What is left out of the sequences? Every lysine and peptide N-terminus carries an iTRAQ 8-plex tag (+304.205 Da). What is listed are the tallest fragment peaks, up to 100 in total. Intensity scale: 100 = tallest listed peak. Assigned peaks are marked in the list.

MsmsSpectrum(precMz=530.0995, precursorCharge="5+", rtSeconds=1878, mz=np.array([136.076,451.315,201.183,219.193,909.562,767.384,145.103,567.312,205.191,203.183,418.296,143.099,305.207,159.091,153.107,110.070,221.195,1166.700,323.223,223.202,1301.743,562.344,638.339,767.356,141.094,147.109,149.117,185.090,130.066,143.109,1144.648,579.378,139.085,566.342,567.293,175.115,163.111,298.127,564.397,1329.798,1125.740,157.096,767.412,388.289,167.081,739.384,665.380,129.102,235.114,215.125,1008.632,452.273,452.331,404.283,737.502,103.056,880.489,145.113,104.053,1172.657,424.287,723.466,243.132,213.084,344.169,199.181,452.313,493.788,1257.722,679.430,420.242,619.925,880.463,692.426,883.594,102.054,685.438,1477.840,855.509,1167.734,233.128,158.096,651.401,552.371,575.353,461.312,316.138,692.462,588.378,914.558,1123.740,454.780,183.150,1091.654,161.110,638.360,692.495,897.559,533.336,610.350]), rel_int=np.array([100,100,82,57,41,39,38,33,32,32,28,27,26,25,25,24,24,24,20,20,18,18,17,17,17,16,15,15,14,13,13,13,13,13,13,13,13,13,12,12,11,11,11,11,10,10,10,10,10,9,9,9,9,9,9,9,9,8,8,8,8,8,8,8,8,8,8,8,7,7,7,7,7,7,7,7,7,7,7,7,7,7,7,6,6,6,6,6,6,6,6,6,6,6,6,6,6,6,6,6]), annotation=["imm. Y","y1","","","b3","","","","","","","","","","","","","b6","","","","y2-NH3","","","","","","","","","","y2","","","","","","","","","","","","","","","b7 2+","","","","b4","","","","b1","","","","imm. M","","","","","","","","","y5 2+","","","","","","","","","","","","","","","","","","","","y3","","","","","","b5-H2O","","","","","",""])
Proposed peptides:
#1 KGDVTGYFPSMYLQK, high
PTMs: only the fixed ones
Molecular formula: C101[13C]21H192N27[15N]3O32S
Theoretical neutral mass: 2645.4655 Da
Precursor mass error: -1.7 ppm
Explained intensity: 23%
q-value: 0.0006
Observed mass: 2645.461 Da
Residues the ladder does not order: G2-D3, T5-G6, F8-S10, M11-Y12

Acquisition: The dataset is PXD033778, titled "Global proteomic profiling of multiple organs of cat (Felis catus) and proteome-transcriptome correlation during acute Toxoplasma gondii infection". Species of origin: Felis catus. Conditions of this sample: time: 7 days post-infection. Protein digestion was performed with trypsin. Data acquired on TripleTOF 5600.